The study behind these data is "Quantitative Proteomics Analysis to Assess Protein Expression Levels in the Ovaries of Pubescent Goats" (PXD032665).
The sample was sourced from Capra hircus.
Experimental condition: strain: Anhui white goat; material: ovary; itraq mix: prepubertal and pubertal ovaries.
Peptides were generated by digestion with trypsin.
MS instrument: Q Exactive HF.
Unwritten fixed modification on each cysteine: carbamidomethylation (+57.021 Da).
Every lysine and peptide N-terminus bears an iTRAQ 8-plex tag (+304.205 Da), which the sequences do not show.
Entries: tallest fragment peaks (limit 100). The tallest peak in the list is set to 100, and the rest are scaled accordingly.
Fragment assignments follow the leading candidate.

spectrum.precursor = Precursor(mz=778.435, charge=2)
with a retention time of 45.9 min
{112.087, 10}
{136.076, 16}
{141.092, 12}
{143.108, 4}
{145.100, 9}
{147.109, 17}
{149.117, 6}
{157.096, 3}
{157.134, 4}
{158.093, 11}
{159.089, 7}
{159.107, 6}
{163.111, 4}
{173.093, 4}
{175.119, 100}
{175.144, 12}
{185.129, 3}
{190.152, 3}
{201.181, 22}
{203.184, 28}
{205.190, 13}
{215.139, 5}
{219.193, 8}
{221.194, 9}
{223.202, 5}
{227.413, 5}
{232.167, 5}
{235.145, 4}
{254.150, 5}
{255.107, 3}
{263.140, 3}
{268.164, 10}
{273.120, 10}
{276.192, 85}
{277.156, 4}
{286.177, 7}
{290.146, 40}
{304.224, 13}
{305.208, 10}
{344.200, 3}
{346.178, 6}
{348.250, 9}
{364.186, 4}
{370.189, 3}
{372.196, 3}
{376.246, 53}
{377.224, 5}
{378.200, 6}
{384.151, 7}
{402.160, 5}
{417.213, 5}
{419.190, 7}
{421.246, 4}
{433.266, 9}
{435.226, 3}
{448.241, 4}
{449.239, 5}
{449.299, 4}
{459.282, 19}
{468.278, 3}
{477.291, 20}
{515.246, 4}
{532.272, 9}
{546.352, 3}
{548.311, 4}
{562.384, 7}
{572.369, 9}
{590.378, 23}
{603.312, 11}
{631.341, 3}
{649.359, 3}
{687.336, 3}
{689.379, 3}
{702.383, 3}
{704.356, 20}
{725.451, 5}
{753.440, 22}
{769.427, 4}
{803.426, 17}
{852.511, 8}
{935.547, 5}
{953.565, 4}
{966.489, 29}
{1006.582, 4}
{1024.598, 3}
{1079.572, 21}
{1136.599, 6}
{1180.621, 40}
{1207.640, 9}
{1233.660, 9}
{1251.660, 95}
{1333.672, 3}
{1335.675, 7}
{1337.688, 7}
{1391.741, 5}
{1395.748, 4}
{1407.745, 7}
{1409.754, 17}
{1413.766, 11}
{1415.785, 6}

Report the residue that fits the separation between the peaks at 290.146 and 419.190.
The spacing of 129.044 matches glutamate (E), whose residue mass is 129.043.

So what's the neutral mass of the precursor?
1554.855 Da; that is (m/z − 1.00728) times 2.

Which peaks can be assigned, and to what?
- 175.119: y1 +R
- 290.146: y2 +D
- 419.190: y3 +E
- 532.272: y4 +I
- 603.312: y5 +A
- 704.356: y6 +T
- 803.426: y7 +V
- 966.489: y8 +Y
- 1079.572: y9 +L
- 1180.621: y10 +T
- 376.246: b1 +A
- 590.378: b3 +TL
- 753.440: b4 +Y
- 852.511: b5 +V
- 953.565: b6 +T
- 1024.598: b7 +A
- 158.093: y1-NH3
- 273.120: y2-NH3
- 402.160: y3-NH3
- 515.246: y4-NH3
- 687.336: y6-NH3
- 459.282: b2-H2O
- 572.369: b3-H2O
- 935.547: b6-H2O
- 1006.582: b7-H2O
- 449.299: a2
- 562.384: a3
- 725.451: a4
- 769.427: parent-H2O^2
- 157.134: internal AI-CO
- 173.093: internal TA
- 185.129: internal AI
- 215.139: internal TL
- 235.145: internal YV-CO
- 263.140: internal YV
- 268.164: internal TAI-H2O
- 277.156: internal LY
- 286.177: internal TAI
- 346.178: internal YVT-H2O
- 364.186: internal YVT
- 378.200: internal TLY
- 435.226: internal YVTA
- 112.087: imm. R-NH3
- 136.076: imm. Y

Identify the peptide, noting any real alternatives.
  ATLYVTAIEDR 99%

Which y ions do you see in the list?
y1, y2, y3, y4, y5, y6, y7, y8, y9 and y10.

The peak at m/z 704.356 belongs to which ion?
For m/z 704.356, the assignment is y6: the last 6 residues (TAIEDR), charge 1+.

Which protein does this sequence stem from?
type I protein arginine methyltransferase (PRMT1, A0A8C2RUU1), residues 178 to 188.

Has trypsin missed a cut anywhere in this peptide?
Zero missed sites.